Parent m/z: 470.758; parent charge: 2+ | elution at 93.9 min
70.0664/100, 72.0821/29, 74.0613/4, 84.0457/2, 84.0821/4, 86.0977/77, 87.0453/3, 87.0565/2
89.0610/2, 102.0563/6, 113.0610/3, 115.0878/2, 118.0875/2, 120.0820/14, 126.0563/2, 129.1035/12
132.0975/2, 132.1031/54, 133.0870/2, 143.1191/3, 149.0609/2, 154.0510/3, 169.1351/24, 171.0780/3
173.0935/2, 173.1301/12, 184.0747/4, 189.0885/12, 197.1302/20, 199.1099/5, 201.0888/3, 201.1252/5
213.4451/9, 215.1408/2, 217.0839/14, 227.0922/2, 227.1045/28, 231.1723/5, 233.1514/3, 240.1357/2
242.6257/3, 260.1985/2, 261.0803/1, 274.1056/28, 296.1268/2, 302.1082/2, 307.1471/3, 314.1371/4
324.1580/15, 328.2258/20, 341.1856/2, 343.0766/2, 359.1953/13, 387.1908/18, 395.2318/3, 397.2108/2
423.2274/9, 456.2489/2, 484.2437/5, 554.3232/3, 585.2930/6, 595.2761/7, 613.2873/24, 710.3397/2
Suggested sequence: SEGLPEPVL - very strong
Elemental formula: C42H69N9O15
Bonds covered: 7 of 8
Protein: Large ribosomal subunit protein uL4m (MRPL4, Q9BYD3)
Residues the ladder does not order: S1-E2
Assignments: 132.1031 y1; 231.1723 y2; 328.2258 y3; 554.3232 y5; 217.0839 b2; 274.1056 b3; 387.1908 b4; 484.2437 b5; 613.2873 b6; 710.3397 b7; 595.2761 b6-H2O; 189.0885 a2; 359.1953 a4; 456.2489 a5; 585.2930 a6; 169.1351 int. PV-CO; 197.1302 int. PV; 199.1099 int. PE-CO; 227.1045 int. PE; 324.1580 int. PEP; 397.2108 int. EGLP; 423.2274 int. PEPV; 70.0664 Imm-P; 72.0821 Imm-V; 84.0457 Imm-E-H2O; 86.0977 Imm-L/I; 102.0563 Imm-E

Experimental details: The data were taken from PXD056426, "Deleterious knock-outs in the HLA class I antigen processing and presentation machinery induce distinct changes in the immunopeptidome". Sample from Homo sapiens. Sample details: strain: HAP1; material: cultured cells; extract: HLA class I immunopeptides (W6/32 immunoprecipitation). The spectra come from peptides that were not subjected to protease digestion. Instrument and fragmentation method: Q Exactive HF, HCD.